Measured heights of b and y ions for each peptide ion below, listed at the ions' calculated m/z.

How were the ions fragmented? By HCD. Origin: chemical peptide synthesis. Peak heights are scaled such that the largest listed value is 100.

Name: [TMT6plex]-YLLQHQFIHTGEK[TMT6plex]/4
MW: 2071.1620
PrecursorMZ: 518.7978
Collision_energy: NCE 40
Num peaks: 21
376.276 47 y1
393.234 61 b1
400.727 10 y5^2
442.763 24 b5^2
505.318 27 y2
506.318 100 b2
506.793 59 b6^2
530.803 1 y7^2
562.340 77 y3
580.327 24 b7^2
594.832 2 y8^2
619.402 60 b3
636.869 4 b8^2
663.387 56 y4
747.460 61 b4
800.446 19 y5
884.519 11 b5
913.530 6 y6
1012.578 3 b6
1060.599 5 y7
1159.646 2 b7

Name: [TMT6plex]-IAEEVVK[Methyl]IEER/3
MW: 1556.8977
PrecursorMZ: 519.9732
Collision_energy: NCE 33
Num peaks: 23
175.119 48 y1
304.162 92 y2
343.254 12 b1
344.703 33 y5^2
394.237 31 y6^2
414.291 11 b2
433.204 20 y3
443.771 70 y7^2
506.816 3 b7^2
508.293 43 y8^2
543.334 45 b3
546.288 69 y4
563.358 20 b8^2
608.333 23 y10^2
627.879 81 b9^2
672.377 100 b4
688.399 48 y5
692.400 35 b10^2
771.445 59 b5
787.467 21 y6
870.513 34 b6
886.536 3 y7
1015.578 3 y8

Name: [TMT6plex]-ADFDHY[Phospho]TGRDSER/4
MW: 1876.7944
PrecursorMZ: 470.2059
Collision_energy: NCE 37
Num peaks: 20
175.119 37 y1
301.207 11 b1
304.162 4 y2
360.175 6 y6^2
391.194 31 y3
400.831 40 y9^3
408.198 14 b5^2
410.699 32 y7^2
416.234 100 b2
439.174 9 y10^3
488.196 10 y11^3
506.221 16 y4
529.713 8 b6^2
532.214 58 y8^2
563.303 16 b3
600.743 22 y9^2
608.747 4 b8^2
658.257 8 y10^2
678.330 78 b4
789.304 5 y12^2

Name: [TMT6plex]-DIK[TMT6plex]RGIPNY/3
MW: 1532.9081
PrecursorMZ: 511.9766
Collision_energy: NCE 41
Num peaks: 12
182.081 33 y1
296.124 33 y2
345.197 100 b1
393.177 75 y3
408.273 88 b3^2
458.281 67 b2
486.324 17 b4^2
514.834 33 b5^2
538.824 4 y7^2
571.377 42 b6^2
595.366 46 y8^2
676.924 12 b8^2

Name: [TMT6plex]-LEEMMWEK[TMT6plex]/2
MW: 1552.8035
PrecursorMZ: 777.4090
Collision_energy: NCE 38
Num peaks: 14
343.254 62 b1
376.276 100 y1
472.297 60 b2
505.318 52 y2
601.339 99 b3
691.398 62 y3
732.380 97 b4
822.438 33 y4
863.420 76 b5
953.479 26 y5
1049.500 28 b6
1082.521 18 y6
1178.542 26 b7
1211.564 23 y7

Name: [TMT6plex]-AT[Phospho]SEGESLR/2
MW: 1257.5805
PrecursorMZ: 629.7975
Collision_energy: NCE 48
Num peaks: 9
175.119 100 y1
288.203 11 y2
301.207 26 b1
375.235 32 y3
504.278 2 y4
561.299 31 y5
690.342 3 y6
698.296 3 b4
777.374 14 y7

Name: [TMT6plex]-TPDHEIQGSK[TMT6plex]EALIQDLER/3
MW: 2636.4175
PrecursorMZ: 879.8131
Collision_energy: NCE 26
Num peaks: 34
175.119 60 y1
331.218 87 b1
340.682 13 b4^2
405.203 27 b5^2
417.246 80 y3
532.273 13 y4
543.298 93 b3
660.331 13 y5
680.357 13 b4
722.422 7 y10^2
765.938 7 y11^2
773.415 13 y6
776.430 13 b10^2
794.449 27 y12^2
809.399 27 b5
840.951 20 b11^2
858.478 40 y13^2
876.470 20 b12^2
886.499 13 y7
915.020 33 y14^2
922.483 13 b6
933.012 27 b13^2
957.536 27 y8
979.541 20 y15^2
989.554 13 b14^2
1048.071 100 y16^2
1050.542 7 b7
1053.583 7 b15^2
1086.579 13 y9
1105.584 7 y17^2
1111.097 40 b16^2
1154.111 87 y18^2
1232.160 27 b18^2
1587.890 13 y12